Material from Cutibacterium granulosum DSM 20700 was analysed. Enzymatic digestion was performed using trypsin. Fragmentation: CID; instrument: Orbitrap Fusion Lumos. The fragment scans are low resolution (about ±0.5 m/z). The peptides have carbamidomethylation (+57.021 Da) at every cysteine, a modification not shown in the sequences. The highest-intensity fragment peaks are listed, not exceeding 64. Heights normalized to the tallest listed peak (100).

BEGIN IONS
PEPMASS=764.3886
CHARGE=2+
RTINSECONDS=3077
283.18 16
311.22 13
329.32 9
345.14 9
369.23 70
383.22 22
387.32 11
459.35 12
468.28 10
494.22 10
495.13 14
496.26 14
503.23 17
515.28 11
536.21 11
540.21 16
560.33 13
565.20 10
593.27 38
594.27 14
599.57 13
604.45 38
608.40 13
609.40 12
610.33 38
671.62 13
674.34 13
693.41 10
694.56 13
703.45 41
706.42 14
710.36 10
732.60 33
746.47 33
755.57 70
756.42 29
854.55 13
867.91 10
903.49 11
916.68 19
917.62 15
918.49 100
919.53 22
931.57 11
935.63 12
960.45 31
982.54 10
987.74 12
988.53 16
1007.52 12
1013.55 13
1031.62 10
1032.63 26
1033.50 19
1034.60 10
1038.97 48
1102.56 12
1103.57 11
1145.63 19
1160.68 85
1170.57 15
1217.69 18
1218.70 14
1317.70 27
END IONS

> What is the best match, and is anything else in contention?
1. YFNDGDIVTGTVVK, probability 95%

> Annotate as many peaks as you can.
345.14 → y3
503.23 → y5
604.45 → y6
703.45 → y7
931.57 → y9
988.53 → y10
1103.57 → y11
1217.69 → y12
311.22 → b2
540.21 → b4
1007.52 → b9-18
283.18 → a2
755.57 → p-18(2+)
1218.70 → y12 iso1